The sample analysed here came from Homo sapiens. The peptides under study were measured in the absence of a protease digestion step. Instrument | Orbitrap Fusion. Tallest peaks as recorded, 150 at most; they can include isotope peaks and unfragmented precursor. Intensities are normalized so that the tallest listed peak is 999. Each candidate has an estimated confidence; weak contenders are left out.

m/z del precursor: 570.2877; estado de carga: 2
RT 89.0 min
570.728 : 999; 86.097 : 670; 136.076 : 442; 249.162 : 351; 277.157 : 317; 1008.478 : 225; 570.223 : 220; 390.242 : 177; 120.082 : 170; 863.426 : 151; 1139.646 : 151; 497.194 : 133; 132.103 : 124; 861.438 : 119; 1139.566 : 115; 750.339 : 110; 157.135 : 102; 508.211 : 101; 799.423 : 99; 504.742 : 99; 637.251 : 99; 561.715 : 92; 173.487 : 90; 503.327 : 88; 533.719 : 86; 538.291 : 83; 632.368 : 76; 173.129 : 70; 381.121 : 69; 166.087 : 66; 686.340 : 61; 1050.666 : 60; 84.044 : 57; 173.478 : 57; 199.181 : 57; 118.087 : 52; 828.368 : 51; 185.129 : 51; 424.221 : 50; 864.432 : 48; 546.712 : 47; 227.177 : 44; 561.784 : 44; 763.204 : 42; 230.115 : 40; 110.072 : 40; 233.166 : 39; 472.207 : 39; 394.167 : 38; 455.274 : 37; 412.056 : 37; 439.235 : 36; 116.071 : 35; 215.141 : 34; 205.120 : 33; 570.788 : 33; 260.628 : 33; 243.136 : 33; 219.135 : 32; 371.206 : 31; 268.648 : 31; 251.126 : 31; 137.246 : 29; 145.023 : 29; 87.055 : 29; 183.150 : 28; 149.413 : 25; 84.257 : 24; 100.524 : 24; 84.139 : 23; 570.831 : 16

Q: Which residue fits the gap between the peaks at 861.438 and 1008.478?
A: The observed gap, 147.040, agrees with the residue mass of methionine (M) with oxidation, 147.035.

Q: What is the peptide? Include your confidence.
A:
- YLILENDM[+15.9949]L	99%

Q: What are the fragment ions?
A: 86.10 = Imm-L/I, 136.08 = Imm-Y, 249.16 = a2, 277.16 = b2, 1008.48 = b8, 390.24 = b3, 863.43 = y7, 132.10 = y1, 861.44 = b7, 1139.57 = precursor, 750.34 = y6, 508.21 = y4, 799.42 = y7-CH4SO, 637.25 = y5, 503.33 = b4, 538.29 = precursor-CH4SO(2+), 632.37 = b5, 686.34 = y6-CH4SO, 84.04 = Imm-E-H2O, 199.18 = int(LI-CO), 864.43 = y7 13C, 227.18 = int(LI), 472.21 = int(LEND), 394.17 = y3, 215.14 = y2-CH4SO, 243.14 = int(LE), 87.06 = Imm-N